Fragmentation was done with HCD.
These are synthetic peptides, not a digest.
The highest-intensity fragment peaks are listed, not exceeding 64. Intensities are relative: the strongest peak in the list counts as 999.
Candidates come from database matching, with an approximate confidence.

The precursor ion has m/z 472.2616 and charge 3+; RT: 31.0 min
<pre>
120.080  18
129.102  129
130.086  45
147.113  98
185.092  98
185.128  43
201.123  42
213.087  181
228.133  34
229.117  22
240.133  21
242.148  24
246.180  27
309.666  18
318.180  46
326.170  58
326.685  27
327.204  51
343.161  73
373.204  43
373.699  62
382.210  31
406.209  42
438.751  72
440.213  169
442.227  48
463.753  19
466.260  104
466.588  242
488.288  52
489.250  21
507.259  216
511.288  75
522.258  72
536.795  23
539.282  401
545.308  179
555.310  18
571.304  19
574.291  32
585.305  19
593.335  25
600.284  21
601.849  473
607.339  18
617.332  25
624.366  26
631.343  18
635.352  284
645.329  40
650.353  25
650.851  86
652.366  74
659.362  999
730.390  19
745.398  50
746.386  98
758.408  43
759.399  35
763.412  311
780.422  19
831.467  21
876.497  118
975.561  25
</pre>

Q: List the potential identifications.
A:
* PDLNVLQKTC[+57.0215]VK | near certain, 99%

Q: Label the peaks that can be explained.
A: {"y1-H2O": 129.102, "y1-NH3": 130.086, "y1": 147.113, "a2": 185.092, "int(DL-CO)": 201.123, "b2": 213.087, "int(LN)": 228.133, "int(DL)": 229.117, "int(LQ)": 242.148, "y2": 246.180, "y5-NH3++": 309.666, "y5++": 318.180, "b3": 326.170, "int(LNV)": 327.204, "int(DLN)": 343.161, "y6-H2O++": 373.204, "y6-NH3++": 373.699, "y6++": 382.210, "y3": 406.209, "y7++": 438.751, "b4": 440.213, "int(DLNV)": 442.227, "precursor-H2O+++": 466.260, "precursor-NH3+++": 466.588, "y8++": 488.288, "y4-H2O": 489.250, "y4": 507.259, "a5": 511.288, "b5-NH3": 522.258, "y9-NH3++": 536.795, "b5": 539.282, "y9++": 545.308, "b10++": 585.305, "y10-NH3++": 593.335, "y10++": 601.849, "a6": 624.366, "y5": 635.352, "y11-H2O++": 650.353, "y11-NH3++": 650.851, "b6": 652.366, "y11++": 659.362, "y6-H2O": 745.398, "y6-NH3": 746.386, "y6": 763.412, "b7": 780.422, "y7": 876.497, "y8": 975.561}

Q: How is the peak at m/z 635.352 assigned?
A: The ion y5 accounts for m/z 635.352: the last 5 residues (KTCVK), charge 1+.

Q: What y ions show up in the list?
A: y1, y2, y3, y4, y5, y6, y7, y8, y9, y10 and y11.